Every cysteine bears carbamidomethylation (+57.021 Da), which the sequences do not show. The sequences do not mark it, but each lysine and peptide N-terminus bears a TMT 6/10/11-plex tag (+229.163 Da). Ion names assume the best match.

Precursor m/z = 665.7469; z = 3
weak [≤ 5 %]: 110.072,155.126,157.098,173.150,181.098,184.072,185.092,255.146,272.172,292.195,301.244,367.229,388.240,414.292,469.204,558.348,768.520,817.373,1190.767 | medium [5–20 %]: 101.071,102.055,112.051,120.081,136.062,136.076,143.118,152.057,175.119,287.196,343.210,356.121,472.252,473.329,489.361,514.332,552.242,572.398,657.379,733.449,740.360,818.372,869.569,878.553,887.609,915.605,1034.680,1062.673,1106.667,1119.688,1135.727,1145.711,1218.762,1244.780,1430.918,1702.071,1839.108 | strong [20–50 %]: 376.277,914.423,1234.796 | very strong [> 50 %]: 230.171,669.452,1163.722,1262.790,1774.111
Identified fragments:
| m/z | ion |
|---|---|
| 376.28 | y1 +K |
| 489.36 | y2 +L |
| 733.45 | y4 +PM[+15.9949] |
| 367.23 | y4++ |
| 287.20 | b1 +G |
| 388.24 | b2 +T |
| 558.35 | b4 +LG |
| 915.61 | b5 +K |
| 1062.67 | b6 +F |
| 1163.72 | b7 +T |
| 1262.79 | b8 +V |
| 572.40 | y3-CH4SO |
| 669.45 | y4-CH4SO |
| 768.52 | y5-CH4SO |
| 869.57 | y6-CH4SO |
| 1430.92 | y9-CH4SO |
| 1145.71 | b7-H2O |
| 1244.78 | b8-H2O |
| 473.33 | a3 |
| 887.61 | a5 |
| 1034.68 | a6 |
| 1135.73 | a7 |
| 1234.80 | a8 |
| 120.08 | imm F |
| 230.17 | cleaved tag |
Putative peptide: GTLGKFTVPM[+15.9949]LK
Confidence: 99%
Runners-up: none close
Formula: C84[13C]12H162N17[15N]3O22S
Monoisotopic mass: 1994.2207 Da
Error: -0.9 ppm
Matched intensity: 58%
Taxon: Homo sapiens
Measured neutral mass: 1994.219 Da

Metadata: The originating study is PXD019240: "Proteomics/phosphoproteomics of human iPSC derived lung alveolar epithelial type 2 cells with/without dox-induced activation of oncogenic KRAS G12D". The sample material stems from Homo sapiens. The sample: strain: iPSC line with NKX2-1 GFP and SFTPC tdTomato reporters; material: iPSC-derived alveolar epithelial type 2 cells; genotype: doxycycline-inducible KRAS G12D in AAVS1; extract: phosphopeptide enrichment; tmt mix: doxycycline vs vehicle. The peptides result from digestion with trypsin. For these measurements the instrument was Q Exactive HF-X. Multiply charged fragments may be listed at their singly charged m/z, since the data were charge-deconvoluted.